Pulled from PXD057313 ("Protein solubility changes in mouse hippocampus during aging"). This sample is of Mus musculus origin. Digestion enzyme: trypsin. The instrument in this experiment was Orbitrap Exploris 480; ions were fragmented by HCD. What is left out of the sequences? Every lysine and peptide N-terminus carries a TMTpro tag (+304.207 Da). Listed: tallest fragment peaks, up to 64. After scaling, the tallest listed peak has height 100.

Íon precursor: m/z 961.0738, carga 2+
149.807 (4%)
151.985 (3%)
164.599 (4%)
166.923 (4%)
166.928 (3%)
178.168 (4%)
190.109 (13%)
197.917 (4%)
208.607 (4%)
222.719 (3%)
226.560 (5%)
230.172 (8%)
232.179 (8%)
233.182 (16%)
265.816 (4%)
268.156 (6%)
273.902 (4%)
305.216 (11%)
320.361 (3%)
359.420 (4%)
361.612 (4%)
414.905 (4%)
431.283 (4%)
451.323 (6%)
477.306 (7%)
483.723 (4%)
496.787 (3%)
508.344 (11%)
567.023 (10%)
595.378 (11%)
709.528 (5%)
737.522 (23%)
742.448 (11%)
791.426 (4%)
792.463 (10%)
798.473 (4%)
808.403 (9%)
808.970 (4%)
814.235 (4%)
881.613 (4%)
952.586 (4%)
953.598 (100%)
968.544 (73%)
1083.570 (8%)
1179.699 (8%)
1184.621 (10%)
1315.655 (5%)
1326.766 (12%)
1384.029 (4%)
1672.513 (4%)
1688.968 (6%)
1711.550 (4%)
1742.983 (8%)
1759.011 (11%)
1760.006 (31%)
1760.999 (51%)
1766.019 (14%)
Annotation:
  305.216 intact tag
  451.323 y1+
  508.344 y2+
  595.378 y3+
  709.528 a1+
  737.522 b1+
  742.448 y4+
  953.598 b3+
  968.544 y6+
  1083.570 y7+
  1179.699 b5+
  1184.621 y8+
  1326.766 b6+
Candidate: KTDPEFSGK, probability 0.99
Molecular formula: C68[13C]21H144N14[15N]6O25 | Calculated mass: 1920.1138 Da | Error: +10.0 ppm | Organism: Mus musculus | Residues the ladder does not order: P4-E5